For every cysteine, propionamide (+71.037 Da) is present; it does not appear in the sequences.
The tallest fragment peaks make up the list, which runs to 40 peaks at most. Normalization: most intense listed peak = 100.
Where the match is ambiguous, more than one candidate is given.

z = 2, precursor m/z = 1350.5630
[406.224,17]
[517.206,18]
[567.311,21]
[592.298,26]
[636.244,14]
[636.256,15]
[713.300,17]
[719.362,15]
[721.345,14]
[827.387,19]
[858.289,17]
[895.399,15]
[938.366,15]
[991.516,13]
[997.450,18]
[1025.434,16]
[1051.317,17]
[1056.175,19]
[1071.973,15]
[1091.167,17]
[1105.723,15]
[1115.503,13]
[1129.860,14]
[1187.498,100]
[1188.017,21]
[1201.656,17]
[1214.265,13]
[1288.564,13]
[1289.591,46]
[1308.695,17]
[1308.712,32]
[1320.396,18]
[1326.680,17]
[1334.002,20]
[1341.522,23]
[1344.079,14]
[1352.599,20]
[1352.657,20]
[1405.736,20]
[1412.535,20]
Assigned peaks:
- 1288.564: y10
- 1187.498: y19 2+
- 1412.535: b11
Likeliest peptide: YYPEVN(deam)EEEEEPEDEVQWTER
Probability: 45%

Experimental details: Biological source: Homo sapiens. Sample details: material: cerebral cortex; clinical group: Alzheimer disease; extract: sarkosyl-insoluble fraction. The proteins were cleaved with trypsin. The mass spectrometer used for acquisition was timsTOF Pro.